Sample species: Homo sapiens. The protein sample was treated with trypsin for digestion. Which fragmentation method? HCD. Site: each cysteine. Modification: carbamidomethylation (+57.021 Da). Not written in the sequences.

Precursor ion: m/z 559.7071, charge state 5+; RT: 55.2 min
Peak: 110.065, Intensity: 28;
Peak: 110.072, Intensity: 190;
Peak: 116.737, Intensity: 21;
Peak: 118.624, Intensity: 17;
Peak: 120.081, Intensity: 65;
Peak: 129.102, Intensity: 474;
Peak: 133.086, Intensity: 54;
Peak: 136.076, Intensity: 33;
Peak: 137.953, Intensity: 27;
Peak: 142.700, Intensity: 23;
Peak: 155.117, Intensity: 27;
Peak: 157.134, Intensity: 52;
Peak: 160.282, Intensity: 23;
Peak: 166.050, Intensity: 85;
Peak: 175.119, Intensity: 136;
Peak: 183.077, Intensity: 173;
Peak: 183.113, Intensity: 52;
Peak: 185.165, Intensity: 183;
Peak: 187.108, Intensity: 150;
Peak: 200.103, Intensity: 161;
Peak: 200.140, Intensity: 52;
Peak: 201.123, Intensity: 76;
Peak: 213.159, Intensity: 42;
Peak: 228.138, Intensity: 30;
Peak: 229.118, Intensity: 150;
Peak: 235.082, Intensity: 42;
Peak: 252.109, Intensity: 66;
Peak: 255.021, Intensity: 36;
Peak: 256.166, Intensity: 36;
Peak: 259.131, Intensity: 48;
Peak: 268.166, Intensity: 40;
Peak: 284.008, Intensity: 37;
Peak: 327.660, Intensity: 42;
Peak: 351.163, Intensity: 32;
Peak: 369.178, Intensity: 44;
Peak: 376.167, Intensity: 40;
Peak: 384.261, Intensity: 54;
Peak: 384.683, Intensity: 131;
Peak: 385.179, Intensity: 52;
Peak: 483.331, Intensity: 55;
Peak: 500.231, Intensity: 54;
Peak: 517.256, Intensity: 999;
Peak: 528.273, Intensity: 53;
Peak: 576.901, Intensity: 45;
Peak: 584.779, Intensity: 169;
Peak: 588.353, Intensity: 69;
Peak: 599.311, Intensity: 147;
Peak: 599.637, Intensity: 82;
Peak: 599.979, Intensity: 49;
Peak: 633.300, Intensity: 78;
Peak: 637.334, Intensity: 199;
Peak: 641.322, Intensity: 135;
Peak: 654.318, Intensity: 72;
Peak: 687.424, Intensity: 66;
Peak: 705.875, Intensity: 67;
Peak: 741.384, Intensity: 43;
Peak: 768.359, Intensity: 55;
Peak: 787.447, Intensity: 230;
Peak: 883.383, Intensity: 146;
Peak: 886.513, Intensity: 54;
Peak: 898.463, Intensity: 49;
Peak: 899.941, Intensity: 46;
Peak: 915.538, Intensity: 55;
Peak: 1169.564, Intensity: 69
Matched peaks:
175.12,y_1
517.26,y_4
259.13,y_4++
654.32,y_5
327.66,y_5++
768.36,y_6
384.68,y_6++
883.38,y_7
584.78,y_10++
641.32,y_11++
898.46,y_16++
599.31,y_16+++
200.10,b_2
787.45,b_8
886.51,b_9
500.23,y_4-NH3
376.17,y_6-NH3++
183.08,b_2-NH3
183.11,int VT-H2O
185.17,int LV-CO
200.14,int KA
201.12,int VT
213.16,int LV
229.12,int ID
252.11,int NH
256.17,int AAL
384.26,int KAAL
110.07,immonium H
120.08,immonium F
Call: AQGFKAALVIDVTAKLTAIDNHPMNR
Chance of being right: 0.90
Alternative assignments: none in contention
Elemental formula: C123H204N36O36S | Precursor mass error: +1.1 ppm | Explained intensity: 62% | Bonds covered: 11 of 25 | Source protein: Apoptosis facilitator Bcl-2-like protein 14 (BCL2L14, Q9BZR8) | Location: 267-292 | Taxon: Homo sapiens | Neutral mass: 2793.499 Da